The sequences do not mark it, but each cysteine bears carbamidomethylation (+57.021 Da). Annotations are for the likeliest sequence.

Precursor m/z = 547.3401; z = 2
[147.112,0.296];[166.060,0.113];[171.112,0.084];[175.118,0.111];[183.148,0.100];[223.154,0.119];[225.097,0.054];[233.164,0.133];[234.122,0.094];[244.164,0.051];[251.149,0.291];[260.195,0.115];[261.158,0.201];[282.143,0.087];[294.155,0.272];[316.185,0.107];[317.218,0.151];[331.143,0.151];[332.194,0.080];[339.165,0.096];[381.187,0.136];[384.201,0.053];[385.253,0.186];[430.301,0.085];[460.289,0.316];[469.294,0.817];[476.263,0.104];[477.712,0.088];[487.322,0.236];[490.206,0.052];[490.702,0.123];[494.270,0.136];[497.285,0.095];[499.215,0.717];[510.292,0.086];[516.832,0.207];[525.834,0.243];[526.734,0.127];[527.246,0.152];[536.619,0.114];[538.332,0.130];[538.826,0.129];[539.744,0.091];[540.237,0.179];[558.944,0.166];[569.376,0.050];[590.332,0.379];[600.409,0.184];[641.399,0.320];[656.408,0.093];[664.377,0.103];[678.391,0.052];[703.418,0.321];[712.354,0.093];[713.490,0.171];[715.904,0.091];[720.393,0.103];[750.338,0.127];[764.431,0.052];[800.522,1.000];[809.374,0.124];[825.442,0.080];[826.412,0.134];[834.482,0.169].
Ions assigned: 147.112 [y1] | 171.112 [internal IG] | 225.097 [internal HS] | 244.164 [y5^2+] | 260.195 [y2] | 294.155 [b2] | 317.218 [y3] | 381.187 [b3] | 430.301 [y4] | 460.289 [y9-H2O^2+] | 469.294 [y9^2+] | 476.263 [b4-H2O] | 487.322 [y5] | 494.270 [b4] | 538.332 [precursor-H2O^2+] | 538.826 [precursor-NH3^2+] | 600.409 [y6] | 664.377 [b6] | 713.490 [y7] | 800.522 [y8] | 834.482 [b8]
Peptide call: [Carbamyl]-LHSLIGLGIK (near certain)
Calculated mass: 1092.6655 Da | Share of listed intensity explained: 43% | Cleavages seen: 9 of 9 | From protein: Nucleolar protein 8 (NOL8, Q76FK4) | Observed mass: 1092.666 Da | Order not fixed by the main ion series: none

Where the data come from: Organism(s): Homo sapiens. The sample was digested using trypsin. How were the ions fragmented? By HCD.